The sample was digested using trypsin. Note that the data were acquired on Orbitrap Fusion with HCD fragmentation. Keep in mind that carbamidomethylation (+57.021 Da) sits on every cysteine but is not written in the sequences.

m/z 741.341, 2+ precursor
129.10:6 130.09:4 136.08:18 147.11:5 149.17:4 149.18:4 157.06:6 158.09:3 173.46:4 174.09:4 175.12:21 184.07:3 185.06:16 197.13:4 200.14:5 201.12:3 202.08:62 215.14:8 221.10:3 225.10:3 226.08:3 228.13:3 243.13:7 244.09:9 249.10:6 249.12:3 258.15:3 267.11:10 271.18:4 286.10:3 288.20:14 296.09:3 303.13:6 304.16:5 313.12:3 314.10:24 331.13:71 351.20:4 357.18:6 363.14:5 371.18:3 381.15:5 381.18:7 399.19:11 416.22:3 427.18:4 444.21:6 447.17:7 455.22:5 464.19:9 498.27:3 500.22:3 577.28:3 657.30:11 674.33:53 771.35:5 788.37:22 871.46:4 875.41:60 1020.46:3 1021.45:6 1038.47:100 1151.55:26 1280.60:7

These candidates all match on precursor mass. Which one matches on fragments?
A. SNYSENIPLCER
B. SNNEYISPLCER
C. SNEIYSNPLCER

C
The matched b and y ions number 7 for A, 8 for B and 13 for C.

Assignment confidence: firm
What each peak is:
136.08 immonium Y
158.09 y(1)-17
174.09 a(2)
175.12 y(1)
184.07 b(2)-18
185.06 b(2)-17
202.08 b(2)
215.14 int EI-28
226.08 int NE-18
243.13 int EI
244.09 int NE
303.13 a(3)
304.16 y(2)
313.12 b(3)-18
314.10 b(3)-17
331.13 b(3)
357.18 int NEI
371.18 int PLC
416.22 a(4)
427.18 b(4)-17
444.21 b(4)
447.17 y(3)-17
464.19 y(3)
500.22 int PLCE
577.28 y(4)
657.30 y(5)-17
674.33 y(5)
771.35 y(6)-17
788.37 y(6)
875.41 y(7)
1020.46 y(8)-18
1021.45 y(8)-17
1038.47 y(8)
1151.55 y(9)
1280.60 y(10)